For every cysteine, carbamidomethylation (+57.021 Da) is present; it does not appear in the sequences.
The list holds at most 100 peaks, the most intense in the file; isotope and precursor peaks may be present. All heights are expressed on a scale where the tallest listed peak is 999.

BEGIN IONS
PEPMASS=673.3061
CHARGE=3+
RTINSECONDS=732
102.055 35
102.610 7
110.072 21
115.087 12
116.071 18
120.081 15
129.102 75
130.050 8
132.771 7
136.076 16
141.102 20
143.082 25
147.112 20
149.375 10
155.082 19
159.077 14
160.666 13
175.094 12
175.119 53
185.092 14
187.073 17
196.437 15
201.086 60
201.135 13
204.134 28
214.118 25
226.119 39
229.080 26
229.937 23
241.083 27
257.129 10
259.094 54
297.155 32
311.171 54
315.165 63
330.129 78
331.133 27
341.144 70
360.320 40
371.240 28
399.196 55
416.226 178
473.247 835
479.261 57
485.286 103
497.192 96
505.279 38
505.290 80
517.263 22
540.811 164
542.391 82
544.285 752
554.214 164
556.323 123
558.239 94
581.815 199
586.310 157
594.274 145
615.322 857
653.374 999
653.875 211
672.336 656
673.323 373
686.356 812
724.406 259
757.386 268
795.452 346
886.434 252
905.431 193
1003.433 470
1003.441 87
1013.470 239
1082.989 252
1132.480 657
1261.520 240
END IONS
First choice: GSSQKGEEEAEEAAAAGPSGR
ID confidence: 90%
Monoisotopic mass: 2016.8985 Da
Intensity explained: 49%
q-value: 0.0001
Source protein: Uncharacterized protein (CHLRE_16g649600v5, A8J9J7)
Taxon: Chlamydomonas reinhardtii
Fragment ions: 615.322 = y7 | 473.247 = y5 | 686.356 = y8 | 544.285 = y6 | 1132.480 = b11 | 1003.433 = b10 | 886.434 = y10 | 1261.520 = b12 | 416.226 = y4 | 330.129 = int. EEA | 315.165 = int. KGE | 201.086 = int. EA | 399.196 = y4-NH3 | 259.094 = int. EE | 175.119 = y1 | 226.119 = int. AGP | 102.055 = immonium E | 297.155 = int. AAGP | 241.083 = int. EE-H2O | 331.133 = int. EEA isotope | 214.118 = int. AAA | 143.082 = int. AA | 155.082 = int. GP | 187.073 = int. GE | 185.092 = int. PS | 159.077 = int. GE-CO | 115.087 = int. AA-CO

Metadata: Sample species: Chlamydomonas reinhardtii. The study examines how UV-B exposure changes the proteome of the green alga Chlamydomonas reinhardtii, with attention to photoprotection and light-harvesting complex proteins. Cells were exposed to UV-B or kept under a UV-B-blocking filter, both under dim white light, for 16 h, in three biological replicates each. Recorded for this sample: material: cells, membrane-enriched pellet; treatment: UV-B; time: 16 h; medium: High Salt Medium. The enzyme used for digestion was trypsin. The instrument used was Q Exactive HF.